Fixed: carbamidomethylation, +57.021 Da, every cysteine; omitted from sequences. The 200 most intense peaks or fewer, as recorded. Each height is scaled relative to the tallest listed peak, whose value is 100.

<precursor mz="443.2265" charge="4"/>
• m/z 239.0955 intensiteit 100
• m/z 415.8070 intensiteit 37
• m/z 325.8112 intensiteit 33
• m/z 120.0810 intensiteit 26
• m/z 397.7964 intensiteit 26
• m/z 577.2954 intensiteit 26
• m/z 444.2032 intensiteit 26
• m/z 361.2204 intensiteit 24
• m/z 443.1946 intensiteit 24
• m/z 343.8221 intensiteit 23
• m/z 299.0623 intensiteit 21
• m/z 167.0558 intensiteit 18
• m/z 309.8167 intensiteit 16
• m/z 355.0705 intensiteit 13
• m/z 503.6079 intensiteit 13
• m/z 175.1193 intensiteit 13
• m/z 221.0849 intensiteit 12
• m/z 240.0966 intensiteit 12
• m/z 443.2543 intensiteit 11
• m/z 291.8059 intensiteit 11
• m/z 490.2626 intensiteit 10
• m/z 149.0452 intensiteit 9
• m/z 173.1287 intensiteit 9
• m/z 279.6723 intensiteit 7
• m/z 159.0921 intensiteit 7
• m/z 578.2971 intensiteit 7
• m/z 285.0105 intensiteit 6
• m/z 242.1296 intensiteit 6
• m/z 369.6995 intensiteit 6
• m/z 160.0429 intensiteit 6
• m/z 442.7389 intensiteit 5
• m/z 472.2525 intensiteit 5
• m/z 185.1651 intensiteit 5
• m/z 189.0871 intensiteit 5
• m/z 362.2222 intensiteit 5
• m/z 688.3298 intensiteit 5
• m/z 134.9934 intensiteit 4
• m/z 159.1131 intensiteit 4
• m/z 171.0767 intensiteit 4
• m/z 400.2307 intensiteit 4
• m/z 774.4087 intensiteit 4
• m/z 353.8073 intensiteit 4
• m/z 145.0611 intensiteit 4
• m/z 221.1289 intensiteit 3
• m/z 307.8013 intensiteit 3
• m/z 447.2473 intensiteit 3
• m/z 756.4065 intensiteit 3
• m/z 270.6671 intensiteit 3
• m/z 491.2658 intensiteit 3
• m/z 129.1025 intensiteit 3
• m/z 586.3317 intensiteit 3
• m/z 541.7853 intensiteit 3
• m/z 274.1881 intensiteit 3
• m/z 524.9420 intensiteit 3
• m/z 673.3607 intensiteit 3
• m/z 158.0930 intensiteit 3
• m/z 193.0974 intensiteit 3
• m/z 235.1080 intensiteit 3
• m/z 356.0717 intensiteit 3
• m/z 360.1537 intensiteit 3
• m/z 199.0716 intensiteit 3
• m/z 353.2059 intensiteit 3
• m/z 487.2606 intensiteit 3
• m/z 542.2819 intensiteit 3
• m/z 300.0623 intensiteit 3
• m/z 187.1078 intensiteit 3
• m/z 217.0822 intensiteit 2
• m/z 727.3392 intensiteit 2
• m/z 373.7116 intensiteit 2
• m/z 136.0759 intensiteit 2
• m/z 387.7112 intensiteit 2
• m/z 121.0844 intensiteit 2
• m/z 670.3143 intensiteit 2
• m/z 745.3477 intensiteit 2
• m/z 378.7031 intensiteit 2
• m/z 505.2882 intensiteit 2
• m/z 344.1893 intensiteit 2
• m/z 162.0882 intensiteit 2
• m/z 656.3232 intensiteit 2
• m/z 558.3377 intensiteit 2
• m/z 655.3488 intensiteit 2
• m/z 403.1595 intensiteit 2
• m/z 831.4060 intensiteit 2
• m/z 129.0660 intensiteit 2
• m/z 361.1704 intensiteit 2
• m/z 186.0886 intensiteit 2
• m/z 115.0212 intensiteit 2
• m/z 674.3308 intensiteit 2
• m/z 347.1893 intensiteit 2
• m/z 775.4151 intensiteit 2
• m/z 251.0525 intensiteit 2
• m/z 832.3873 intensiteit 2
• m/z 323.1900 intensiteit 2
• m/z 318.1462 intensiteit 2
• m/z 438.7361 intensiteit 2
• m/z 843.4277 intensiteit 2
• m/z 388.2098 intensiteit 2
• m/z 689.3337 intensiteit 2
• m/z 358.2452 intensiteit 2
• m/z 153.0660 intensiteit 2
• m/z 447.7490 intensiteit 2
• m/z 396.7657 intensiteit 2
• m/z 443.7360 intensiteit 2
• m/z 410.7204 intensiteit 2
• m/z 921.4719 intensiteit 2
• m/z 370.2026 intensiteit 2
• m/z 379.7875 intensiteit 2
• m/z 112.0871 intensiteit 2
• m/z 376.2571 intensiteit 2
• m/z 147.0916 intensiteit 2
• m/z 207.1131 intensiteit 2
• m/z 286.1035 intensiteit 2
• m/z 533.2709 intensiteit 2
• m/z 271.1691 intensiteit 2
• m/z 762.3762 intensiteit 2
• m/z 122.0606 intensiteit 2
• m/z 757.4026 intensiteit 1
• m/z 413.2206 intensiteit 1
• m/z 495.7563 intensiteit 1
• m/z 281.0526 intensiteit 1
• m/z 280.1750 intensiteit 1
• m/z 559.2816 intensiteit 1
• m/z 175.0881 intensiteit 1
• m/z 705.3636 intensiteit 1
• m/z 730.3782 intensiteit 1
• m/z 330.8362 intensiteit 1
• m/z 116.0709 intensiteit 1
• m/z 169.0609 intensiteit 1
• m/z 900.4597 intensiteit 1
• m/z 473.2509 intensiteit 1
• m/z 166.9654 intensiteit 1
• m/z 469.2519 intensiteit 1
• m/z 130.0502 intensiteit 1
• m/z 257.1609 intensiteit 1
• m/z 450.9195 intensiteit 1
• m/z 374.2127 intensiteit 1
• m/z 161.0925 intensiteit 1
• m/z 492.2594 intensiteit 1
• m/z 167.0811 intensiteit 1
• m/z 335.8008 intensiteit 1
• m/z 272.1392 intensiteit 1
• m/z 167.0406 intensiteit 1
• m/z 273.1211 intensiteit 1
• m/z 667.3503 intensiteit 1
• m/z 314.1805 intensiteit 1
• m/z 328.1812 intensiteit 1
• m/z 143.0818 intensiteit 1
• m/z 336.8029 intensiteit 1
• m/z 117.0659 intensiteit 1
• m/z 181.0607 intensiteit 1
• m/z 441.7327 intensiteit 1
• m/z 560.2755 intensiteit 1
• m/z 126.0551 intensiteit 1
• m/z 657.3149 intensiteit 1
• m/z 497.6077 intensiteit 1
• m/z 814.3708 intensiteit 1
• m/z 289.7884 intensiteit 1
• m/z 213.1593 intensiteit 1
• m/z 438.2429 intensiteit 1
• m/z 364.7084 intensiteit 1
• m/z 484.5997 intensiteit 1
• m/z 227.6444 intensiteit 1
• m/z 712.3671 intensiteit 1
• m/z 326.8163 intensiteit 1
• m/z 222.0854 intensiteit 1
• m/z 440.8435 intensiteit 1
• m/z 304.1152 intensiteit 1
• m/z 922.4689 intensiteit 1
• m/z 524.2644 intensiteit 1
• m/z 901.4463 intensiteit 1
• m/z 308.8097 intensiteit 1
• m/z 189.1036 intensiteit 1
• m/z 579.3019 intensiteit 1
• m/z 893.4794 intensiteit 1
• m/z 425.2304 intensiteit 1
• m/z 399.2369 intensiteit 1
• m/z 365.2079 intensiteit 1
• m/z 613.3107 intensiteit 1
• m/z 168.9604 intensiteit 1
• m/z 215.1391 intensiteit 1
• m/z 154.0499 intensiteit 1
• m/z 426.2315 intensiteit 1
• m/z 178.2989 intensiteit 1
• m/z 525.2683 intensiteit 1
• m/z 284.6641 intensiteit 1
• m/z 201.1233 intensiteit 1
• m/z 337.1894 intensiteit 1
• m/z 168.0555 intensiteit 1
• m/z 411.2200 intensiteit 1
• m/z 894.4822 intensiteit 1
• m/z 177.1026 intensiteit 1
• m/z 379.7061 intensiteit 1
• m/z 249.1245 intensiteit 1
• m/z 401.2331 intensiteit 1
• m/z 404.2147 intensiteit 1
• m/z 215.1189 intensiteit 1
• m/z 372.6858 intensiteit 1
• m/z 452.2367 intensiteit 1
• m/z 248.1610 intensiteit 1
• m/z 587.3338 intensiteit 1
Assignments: 112.09: imm. R-NH3; 120.08: imm. F; 121.08: imm. F M+1; 158.09: y(1)-NH3; 175.12: y(1); 257.16: y(2)-NH3; 273.12: internal-SGQ; 274.19: y(2); 284.66: b(5)-H2O++; 286.10: internal-SES-H2O; 304.12: internal-SES; 328.18: b(6)-H2O++; 337.19: b(6)++; 344.19: y(3)-NH3; 360.15: internal-SGQS; 361.22: y(3); 362.22: y(3) M+1; 372.69: y(7)-H2O++; 378.70: b(7)-H2O++; 387.71: b(7)++; 388.21: b(7)++ M+1; 400.23: b(3); 401.23: b(3) M+1; 452.24: b(8)-H2O++; 469.25: b(4)-H2O; 472.25: y(4)-H2O; 487.26: b(4); 490.26: y(4); 491.27: y(4) M+1; 495.76: b(9)-H2O++; 524.26: b(10)-H2O++; 533.27: b(10)++; 558.34: a(5); 559.28: y(5)-H2O; 577.30: y(5); 578.30: y(5) M+1; 579.30: y(5) M+2; 586.33: b(5); 587.33: b(5) M+1; 655.35: b(6)-H2O; 673.36: b(6); 688.33: y(6)-NH3; 689.33: y(6)-NH3 M+1; 745.35: y(7)-NH3; 756.41: b(7)-H2O; 762.38: y(7); 774.41: b(7); 775.42: b(7) M+1; 832.39: y(8)-NH3; 893.48: a(8); 894.48: a(8) M+1; 921.47: b(8); 922.47: b(8) M+1
Ranking: {"RKDSVSTFSGQSESVR": 0.99}
Formula: C72H120N24O28 | Calculated mass: 1768.8704 Da | Mass error: +3.7 ppm | Backbone bonds with an ion: 13 of 15 | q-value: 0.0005 | Protein match: GATOR2 complex protein WDR24 (WDR24, Q96S15) | Position in protein: 152-167 | Protein's organism: Homo sapiens | Precursor neutral mass: 1768.877 Da | Order taken from the database: R1-D3

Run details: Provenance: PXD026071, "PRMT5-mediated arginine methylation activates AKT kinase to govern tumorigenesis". Derived from Homo sapiens. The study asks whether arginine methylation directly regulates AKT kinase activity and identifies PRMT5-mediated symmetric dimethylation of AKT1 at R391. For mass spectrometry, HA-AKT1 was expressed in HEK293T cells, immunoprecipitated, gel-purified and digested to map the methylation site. The sample: strain: HEK293T; material: cells; genotype: HA-AKT1 overexpression; time: 48 h post transfection; extract: HA immunoprecipitation, AKT1 gel band. The proteins were cleaved with trypsin. Which instrument and fragmentation? Orbitrap Fusion Lumos and HCD.